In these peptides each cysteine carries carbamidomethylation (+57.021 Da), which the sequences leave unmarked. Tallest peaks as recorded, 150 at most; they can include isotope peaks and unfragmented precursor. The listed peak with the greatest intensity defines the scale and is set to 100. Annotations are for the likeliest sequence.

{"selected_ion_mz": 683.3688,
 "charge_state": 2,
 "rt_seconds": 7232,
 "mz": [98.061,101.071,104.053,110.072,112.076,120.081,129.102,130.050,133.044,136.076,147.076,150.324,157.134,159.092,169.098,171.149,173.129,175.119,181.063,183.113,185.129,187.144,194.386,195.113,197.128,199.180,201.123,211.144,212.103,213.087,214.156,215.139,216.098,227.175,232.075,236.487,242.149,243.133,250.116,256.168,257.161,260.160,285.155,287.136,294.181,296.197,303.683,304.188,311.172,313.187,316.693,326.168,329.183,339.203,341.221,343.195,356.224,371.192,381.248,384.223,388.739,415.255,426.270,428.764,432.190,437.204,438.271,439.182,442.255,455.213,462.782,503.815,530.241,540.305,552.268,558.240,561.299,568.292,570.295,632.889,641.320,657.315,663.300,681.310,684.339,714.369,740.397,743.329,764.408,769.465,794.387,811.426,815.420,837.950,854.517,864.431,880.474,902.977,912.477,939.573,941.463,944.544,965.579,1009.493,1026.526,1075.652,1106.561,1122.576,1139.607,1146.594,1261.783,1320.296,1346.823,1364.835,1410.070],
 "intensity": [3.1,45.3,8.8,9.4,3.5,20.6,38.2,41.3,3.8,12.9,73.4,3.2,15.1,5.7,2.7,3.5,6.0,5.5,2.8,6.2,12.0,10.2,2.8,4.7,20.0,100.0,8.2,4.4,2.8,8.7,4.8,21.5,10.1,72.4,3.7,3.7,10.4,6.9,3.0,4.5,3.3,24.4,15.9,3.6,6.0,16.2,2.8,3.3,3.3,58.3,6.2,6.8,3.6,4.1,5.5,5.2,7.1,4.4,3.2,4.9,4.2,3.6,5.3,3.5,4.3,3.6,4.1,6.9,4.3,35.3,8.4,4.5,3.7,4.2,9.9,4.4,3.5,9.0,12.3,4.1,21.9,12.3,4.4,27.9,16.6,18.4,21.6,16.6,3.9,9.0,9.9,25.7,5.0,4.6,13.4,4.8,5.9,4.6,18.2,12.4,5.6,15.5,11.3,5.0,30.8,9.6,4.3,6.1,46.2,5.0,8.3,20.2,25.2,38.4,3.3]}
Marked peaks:
- 101.071: immonium Q
- 130.050: y1-NH3
- 147.076: y1
- 157.134: a2
- 185.129: b2
- 242.149: y2-H2O
- 243.133: y2-NH3
- 260.160: y2
- 313.187: b3
- 371.192: y3-H2O
- 426.270: b4
- 714.369: y6
- 864.431: b8
- 1106.561: b10
Interpretation: ALQLPEPDLEIQ - 0.98
Mods: none | Molecular formula: C61H100N14O21 | Theoretical neutral mass: 1364.7187 Da | Precursor mass error: +3.1 ppm | Bond coverage: 7 of 11 | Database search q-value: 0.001 | Protein match: Transmembrane protein 126A (Tmem126a, Q5HZA9) | Position in protein: 185-196 | Organism: Rattus norvegicus | Neutral mass: 1364.723 Da
Probably mixed in: IILNTAVAEFFK (2+, m/z 683.39): b2 227.175, y2 294.181, y4 570.295, y6 740.397, y8 912.477, y9 1026.526, y10 1139.607

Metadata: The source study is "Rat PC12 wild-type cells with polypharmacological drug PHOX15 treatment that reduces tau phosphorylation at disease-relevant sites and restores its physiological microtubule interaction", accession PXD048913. The sample derives from Rattus norvegicus. NGF-differentiated PC12 cells were lysed in 8 M urea, reduced, alkylated and digested with trypsin/Lys-C; phosphopeptides were enriched with TiO2. Nano-LC on a PepMap C18 column, 180 min gradient, Q Exactive, label-free quantification. The enzyme used for digestion was trypsin. Instrument | Q Exactive.